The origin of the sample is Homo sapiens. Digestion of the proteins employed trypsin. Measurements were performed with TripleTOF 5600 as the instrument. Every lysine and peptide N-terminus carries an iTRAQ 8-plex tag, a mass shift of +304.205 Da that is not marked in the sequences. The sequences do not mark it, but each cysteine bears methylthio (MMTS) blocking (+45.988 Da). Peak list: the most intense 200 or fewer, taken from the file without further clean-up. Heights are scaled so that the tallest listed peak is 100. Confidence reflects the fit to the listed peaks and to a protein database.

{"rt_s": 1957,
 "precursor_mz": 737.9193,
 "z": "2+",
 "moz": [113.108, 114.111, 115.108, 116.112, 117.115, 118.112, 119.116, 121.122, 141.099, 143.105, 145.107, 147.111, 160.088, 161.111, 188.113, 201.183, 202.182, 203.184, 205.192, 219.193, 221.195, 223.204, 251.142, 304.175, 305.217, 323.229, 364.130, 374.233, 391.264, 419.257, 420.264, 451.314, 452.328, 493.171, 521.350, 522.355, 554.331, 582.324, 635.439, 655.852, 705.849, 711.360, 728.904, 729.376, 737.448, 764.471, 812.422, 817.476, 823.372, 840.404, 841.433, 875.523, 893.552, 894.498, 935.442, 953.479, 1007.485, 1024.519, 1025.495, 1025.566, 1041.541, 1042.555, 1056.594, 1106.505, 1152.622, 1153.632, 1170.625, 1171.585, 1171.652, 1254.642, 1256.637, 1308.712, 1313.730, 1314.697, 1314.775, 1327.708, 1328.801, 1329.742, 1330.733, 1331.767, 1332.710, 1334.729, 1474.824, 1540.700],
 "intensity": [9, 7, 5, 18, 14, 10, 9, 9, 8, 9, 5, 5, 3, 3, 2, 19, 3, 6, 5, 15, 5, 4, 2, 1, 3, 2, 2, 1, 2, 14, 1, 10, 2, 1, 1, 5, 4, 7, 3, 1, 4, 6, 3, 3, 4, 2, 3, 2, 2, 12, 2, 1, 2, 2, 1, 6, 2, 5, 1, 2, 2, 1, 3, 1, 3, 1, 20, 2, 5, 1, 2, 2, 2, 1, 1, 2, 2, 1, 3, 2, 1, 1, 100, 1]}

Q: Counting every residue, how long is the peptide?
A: Its length is 7 residues.

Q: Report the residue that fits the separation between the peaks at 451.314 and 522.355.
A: The residue matching the gap of 71.041 is alanine (A), residue mass 71.037.

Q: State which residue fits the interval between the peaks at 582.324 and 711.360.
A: A gap of 129.036 fits glutamate (E), residue mass 129.043.

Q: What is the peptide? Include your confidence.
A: NYEEIAK
Probability: 99%

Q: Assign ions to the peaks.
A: 451.314 y1, 522.355 y2, 635.439 y3, 764.471 y4, 1056.594 y6, 419.257 b1, 582.324 b2, 711.360 b3, 840.404 b4, 953.479 b5, 1024.519 b6, 374.233 y4-NH3²⁺, 875.523 y5-H2O, 823.372 b4-NH3, 1007.485 b6-NH3, 391.264 a1, 554.331 a2, 728.904 p-H2O²⁺, 113.108 tag reporter, 114.111 tag reporter, 115.108 tag reporter, 116.112 tag reporter, 117.115 tag reporter, 118.112 tag reporter, 119.116 tag reporter, 121.122 tag reporter, 420.264 b1 13C

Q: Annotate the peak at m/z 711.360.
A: Ion: b3. m/z: 711.360. Corresponds to the first 3 residues (NYE), charge 1+.

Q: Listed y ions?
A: y1, y2, y3, y4 and y6.

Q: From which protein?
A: Transmembrane emp24 domain-containing protein 10 (TMED10, P49755), residues 134 to 140.